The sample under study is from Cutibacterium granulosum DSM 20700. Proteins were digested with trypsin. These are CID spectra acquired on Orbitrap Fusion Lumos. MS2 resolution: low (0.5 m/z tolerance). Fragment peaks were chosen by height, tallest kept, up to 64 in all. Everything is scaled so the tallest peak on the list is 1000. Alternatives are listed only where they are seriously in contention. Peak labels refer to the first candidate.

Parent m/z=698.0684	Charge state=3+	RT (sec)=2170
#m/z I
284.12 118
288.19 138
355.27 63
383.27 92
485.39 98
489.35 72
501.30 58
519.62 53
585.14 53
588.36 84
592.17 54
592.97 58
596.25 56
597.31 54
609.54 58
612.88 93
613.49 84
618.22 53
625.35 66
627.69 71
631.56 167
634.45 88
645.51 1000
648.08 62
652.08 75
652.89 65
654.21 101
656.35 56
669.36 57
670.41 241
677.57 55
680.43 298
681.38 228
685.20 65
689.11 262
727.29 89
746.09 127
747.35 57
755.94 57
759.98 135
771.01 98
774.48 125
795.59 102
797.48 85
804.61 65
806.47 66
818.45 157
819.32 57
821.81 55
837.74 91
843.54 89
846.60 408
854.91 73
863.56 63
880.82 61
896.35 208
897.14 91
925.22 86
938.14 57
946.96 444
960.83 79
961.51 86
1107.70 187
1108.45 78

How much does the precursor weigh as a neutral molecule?
The value is 2091.183 Da, the product of (m/z − 1.00728) and 3.

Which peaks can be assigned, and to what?
946.96 y19²⁺ | 846.60 y17²⁺ | 896.35 y18²⁺ | 631.56 y19³⁺ | 818.45 y16²⁺ | 774.48 y15²⁺ | 284.12 b3-H2O | 383.27 b4-H2O | 588.36 y5

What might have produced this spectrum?
TVTVGSSVGLHARPAAIISQK [0.99]

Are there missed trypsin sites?
Zero missed sites.